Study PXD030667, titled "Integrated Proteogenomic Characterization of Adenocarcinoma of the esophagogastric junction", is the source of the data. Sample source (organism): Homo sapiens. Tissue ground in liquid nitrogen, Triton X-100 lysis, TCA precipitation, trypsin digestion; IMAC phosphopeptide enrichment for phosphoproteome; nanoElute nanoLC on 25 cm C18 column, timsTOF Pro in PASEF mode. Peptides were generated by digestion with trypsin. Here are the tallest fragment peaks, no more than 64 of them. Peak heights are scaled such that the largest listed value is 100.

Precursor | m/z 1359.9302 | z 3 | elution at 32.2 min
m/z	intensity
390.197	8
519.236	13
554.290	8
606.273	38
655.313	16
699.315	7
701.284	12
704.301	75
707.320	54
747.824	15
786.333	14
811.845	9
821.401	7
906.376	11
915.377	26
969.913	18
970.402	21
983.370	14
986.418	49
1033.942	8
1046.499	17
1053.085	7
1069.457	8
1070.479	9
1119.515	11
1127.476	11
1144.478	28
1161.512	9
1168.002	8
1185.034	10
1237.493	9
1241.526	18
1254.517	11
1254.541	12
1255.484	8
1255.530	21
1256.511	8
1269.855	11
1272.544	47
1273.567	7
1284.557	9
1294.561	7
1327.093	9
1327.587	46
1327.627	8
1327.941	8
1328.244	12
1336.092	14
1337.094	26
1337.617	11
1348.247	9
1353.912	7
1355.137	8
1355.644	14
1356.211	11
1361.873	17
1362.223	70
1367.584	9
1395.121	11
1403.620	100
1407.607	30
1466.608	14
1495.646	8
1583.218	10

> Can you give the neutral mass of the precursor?
(m/z − 1.00728) × 3 = 4076.769 Da.

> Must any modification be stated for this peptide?
Yes. On the peptide: phosphorylation on S28.

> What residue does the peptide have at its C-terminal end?
Lysine, written K.

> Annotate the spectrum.
| m/z | ion |
|---|---|
| 390.20 | y3 |
| 519.24 | y4 |
| 606.27 | y5 |
| 707.32 | y6 |
| 1046.50 | y9 |
| 1407.61 | y12 |
| 704.30 | y12^2 |
| 747.82 | y13^2 |
| 811.85 | y14^2 |
| 969.91 | y17^2 |
| 1033.94 | y18^2 |
| 1069.46 | y19^2 |
| 1241.53 | y22^2 |
| 1403.62 | y25^2 |
| 699.32 | b6 |
| 786.33 | b7 |
| 915.38 | b8 |
| 986.42 | b9 |
| 1144.48 | b11 |
| 1272.54 | b12 |
| 655.31 | y12-H3PO4^2 |
| 1395.12 | y25-NH3^2 |
| 1127.48 | b11-NH3 |
| 1254.54 | b12-H2O |
| 1255.53 | b12-NH3 |
| 1353.91 | p-H2O^3 |
| 554.29 | internal PQVQT |
| 701.28 | internal PPS[Phospho]PEL |

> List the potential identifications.
NVQQDNSEAGTQPQVQTDAQQTSQSPPS[Phospho]PELTSEENK [99%]

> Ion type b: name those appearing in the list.
b6, b7, b8, b9, b11 and b12.

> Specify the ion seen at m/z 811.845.
The signal at m/z 811.845 corresponds to y14^2, namely the last 14 residues (QSPPSPELTSEENK), charge 2+.

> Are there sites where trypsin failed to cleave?
No, none.